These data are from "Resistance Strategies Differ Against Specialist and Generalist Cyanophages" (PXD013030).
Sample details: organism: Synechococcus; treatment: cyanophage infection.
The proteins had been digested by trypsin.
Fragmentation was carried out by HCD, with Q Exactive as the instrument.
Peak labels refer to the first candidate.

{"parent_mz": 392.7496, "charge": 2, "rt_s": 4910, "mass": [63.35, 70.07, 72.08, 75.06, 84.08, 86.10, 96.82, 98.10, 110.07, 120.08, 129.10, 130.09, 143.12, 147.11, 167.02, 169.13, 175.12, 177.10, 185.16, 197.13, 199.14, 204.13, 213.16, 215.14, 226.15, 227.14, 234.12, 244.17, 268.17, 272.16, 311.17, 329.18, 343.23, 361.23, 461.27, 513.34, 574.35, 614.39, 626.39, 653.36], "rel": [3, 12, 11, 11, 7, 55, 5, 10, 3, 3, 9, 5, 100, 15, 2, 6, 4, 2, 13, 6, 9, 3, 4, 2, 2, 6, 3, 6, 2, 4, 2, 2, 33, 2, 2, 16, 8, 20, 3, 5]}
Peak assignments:
mz,ion
147.11,y1 +K
343.23,y3 +PV
513.34,y5 +GL
614.39,y6 +T
272.16,b2 +(+57.02)-IT
329.18,b3 +G
129.10,y1-H2O
130.09,y1-NH3
311.17,b3-H2O
143.12,a1
244.17,a2
169.13,int. PV-CO
197.13,int. PV
268.17,int. GLP
70.07,immonium P
72.08,immonium V
84.08,immonium K-NH3
86.10,immonium L/I
Peptide call: (+57.02)-ITGLPVK (0.80); else (+57.02)-ITGLVPK (0.05); else anything else (0.15)